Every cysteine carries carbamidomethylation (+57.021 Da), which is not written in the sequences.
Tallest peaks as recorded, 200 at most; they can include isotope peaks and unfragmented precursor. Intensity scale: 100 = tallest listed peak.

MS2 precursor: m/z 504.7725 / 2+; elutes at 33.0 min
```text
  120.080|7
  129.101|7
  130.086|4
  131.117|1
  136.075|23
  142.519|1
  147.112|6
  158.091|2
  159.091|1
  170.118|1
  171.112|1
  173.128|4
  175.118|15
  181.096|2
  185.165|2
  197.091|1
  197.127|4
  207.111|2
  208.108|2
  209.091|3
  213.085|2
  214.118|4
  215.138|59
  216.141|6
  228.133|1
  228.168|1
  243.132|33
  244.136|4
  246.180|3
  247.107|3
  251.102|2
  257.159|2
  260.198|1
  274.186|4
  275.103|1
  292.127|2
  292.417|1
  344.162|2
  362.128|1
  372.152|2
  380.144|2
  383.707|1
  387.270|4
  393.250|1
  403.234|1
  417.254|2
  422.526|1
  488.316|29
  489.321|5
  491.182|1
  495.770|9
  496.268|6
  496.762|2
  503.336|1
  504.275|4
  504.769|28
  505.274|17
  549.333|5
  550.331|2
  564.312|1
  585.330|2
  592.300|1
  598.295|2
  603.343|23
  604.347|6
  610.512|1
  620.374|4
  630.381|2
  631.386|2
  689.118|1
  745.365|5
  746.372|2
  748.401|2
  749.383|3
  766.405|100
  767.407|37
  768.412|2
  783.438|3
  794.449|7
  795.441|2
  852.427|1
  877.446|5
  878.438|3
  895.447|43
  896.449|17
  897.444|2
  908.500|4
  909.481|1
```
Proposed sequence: IEYDTLVR (prob. 99%)
Chemical formula: C45H73N11O15
Monoisotopic mass: 1007.5288 Da
Precursor error: +1.7 ppm
Matched intensity: 75%
From protein: Obg-like ATPase 1 (ola-1, P91917)
Position in protein: 180-187
Protein's organism: Caenorhabditis elegans
Order not fixed by the main ion series: none
Peaks accounted for:
175.12 y1 +R
274.19 y2 +V
387.27 y3 +L
488.32 y4 +T
603.34 y5 +D
766.41 y6 +Y
383.71 y6 2+
895.45 y7 +E
243.13 b2 +IE
158.09 y1-NH3
257.16 y2-NH3
585.33 y5-H2O
748.40 y6-H2O
749.38 y6-NH3
215.14 a2
504.77 precursor 2+
380.14 internal YDT
136.08 imm. Y
216.14 a2 isotope
244.14 b2 isotope
489.32 y4 isotope
505.27 precursor 2+ isotope
604.35 y5 isotope
767.41 y6 isotope
768.41 y6 2nd isotope
896.45 y7 isotope
897.44 y7 2nd isotope

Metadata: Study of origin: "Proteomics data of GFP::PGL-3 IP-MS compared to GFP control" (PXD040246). The sample analysed here came from Caenorhabditis elegans. Recorded for this sample: material: embryos; treatment: heat stress (26 °C); extract: GFP-Trap immunoprecipitation. Digestion of the proteins employed trypsin. The measurements used Orbitrap Exploris 480 as the mass spectrometer and HCD for fragmentation.